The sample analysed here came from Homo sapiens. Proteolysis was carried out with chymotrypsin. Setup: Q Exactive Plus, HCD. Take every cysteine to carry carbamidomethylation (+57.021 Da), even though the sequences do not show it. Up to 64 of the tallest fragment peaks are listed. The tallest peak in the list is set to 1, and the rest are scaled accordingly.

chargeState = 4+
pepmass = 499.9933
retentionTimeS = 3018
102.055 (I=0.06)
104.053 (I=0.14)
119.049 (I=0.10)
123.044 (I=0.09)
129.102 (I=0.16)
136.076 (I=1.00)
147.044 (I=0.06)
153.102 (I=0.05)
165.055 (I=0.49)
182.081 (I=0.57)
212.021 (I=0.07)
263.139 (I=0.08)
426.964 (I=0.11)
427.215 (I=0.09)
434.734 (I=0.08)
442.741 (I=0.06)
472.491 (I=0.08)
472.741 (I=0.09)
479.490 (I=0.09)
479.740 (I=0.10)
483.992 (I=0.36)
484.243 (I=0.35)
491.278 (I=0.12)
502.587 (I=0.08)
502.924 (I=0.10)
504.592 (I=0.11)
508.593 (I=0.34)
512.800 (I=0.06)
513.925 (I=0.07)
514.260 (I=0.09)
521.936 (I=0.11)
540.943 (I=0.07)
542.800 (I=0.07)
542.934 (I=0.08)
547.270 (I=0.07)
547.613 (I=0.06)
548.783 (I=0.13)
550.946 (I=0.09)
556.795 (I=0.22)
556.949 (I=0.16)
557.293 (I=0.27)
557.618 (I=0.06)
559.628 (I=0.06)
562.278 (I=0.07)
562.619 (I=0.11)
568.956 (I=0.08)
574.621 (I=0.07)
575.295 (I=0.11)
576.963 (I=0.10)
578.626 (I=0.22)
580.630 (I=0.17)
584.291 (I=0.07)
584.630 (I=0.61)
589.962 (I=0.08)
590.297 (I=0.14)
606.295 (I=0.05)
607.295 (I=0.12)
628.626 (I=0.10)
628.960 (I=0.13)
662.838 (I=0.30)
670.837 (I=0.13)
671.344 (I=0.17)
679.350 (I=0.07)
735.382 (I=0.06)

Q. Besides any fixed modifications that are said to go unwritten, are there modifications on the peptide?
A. Yes, it is modified: oxidation on M15.

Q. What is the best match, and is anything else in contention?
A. LDERTPRLMPDKESM[Oxidation]Y
How sure: probable, 85%
Runners-up: LDERTPRLM[Oxidation]PDKESMY (outside chance, 10%)
Localization is not certain.

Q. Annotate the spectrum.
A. 102.06 is imm. E, 104.05 is imm. M, 136.08 is imm. Y, 182.08 is y1+, 434.73 is b7++, 483.99 is precursor-CH4SO++++, 484.24 is precursor-CH4SO++++ 13C, 491.28 is b8++, 514.26 is b4+, 547.27 is y13+++, 556.80 is b9++, 556.95 is b14+++, 557.29 is b9++ 13C, 628.63 is y15+++, 628.96 is y15+++ 13C, 662.84 is b11++